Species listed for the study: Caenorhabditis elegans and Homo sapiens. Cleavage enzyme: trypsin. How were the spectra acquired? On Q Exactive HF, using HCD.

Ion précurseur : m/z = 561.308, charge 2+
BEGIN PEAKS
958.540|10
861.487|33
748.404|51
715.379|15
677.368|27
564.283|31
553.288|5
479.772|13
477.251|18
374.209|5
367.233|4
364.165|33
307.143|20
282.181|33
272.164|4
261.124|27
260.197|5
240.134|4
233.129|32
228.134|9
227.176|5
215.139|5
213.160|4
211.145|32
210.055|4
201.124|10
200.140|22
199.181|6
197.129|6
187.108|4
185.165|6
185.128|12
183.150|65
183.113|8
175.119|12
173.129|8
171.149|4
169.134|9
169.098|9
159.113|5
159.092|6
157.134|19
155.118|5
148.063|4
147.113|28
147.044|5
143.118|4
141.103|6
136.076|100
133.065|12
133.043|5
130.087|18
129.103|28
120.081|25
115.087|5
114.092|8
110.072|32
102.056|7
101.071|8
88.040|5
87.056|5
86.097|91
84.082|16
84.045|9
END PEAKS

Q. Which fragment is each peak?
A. imm(Y) 136.076; imm(L/I) 86.097; int(PL-CO) 183.150; y7 748.404; y8 861.487; y3 364.165; int(PLA) 282.181; int(PL) 211.145; a2 233.129; y5 564.283; y1-H2O 129.103; y1 147.113; y6 677.368; b2 261.124; y2 307.143; int(LA-CO) 157.134; y1-NH3 130.087; y4 477.251; imm(K-NH3) 84.082; y9++ 479.772; int(LA) 185.128; int(LS) 201.124; y9 958.540; int(LS-CO) 173.129; int(LS-H2O) 183.113; imm(C(cam)) 133.043; b3 374.209

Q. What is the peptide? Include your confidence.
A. YPLALSLGC(cam)K
Confidence: high, 99%

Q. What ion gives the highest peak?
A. At m/z 136.076 the ion is imm(Y), which denotes the immonium ion of tyrosine.

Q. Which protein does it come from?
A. Decapping nuclease (eol-1, A5JYX9, Caenorhabditis elegans), residues 42 to 51.

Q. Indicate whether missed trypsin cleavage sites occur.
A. None present.

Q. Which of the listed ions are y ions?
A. y1, y2, y3, y4, y5, y6, y7, y8 and y9.